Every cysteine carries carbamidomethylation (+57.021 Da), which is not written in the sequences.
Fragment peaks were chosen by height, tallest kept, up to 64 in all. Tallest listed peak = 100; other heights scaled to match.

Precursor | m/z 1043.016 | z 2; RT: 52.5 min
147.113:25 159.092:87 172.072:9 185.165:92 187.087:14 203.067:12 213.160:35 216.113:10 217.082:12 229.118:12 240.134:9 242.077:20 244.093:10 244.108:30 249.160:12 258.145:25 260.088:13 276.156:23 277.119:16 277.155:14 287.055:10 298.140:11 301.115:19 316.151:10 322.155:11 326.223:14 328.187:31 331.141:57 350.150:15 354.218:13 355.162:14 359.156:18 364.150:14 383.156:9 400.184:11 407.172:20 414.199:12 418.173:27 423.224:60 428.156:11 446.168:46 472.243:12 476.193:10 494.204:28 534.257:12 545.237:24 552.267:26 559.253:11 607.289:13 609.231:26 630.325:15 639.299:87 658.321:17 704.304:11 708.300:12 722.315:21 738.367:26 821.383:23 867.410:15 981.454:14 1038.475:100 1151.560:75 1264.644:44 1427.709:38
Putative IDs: {"VIDSGWYILGNEVSEFEK": "almost certain, 99%"}
Chemical formula: C96H141N21O31
Intensity explained: 83%
Neutral mass: 2084.017 Da
Fragment annotation: 1038.475 is y9; 185.165 is a2; 639.299 is y5; 159.092 is immonium W; 1151.560 is y10; 423.224 is y3; 331.141 is SGW internal; 446.168 is DSGW internal; 1264.644 is y11; 1427.709 is y12; 213.160 is b2; 328.187 is b3; 244.108 is GW internal; 494.204 is SGWY internal; 552.267 is y4; 738.367 is y6; 147.113 is y1; 258.145 is y2-H2O; 821.383 is b7; 276.156 is y2; 407.172 is GWY internal; 242.077 is DSG-H2O internal; 301.115 is GNE internal; 658.321 is b6; 277.119 is EF internal; 350.150 is WY internal; 867.410 is y7; 630.325 is a6; 981.454 is y8; 364.150 is SEF internal; 277.155 is YI internal; 260.088 is DSG internal; 414.199 is LGNE internal; 203.067 is DS internal; 229.118 is ID internal; 472.243 is b5; 249.160 is YI-CO internal; 217.082 is SE internal; 534.257 is y4-H2O; 322.155 is WY-CO internal; 400.184 is GNEV internal; 298.140 is IDS-H2O internal; 216.113 is GW-CO internal; 316.151 is IDS internal; 244.093 is NE internal; 172.072 is GN internal

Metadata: organism=Vibrio anguillarum. The peptides come from proteins digested with trypsin. Mass spectrometer Q Exactive, fragmentation HCD.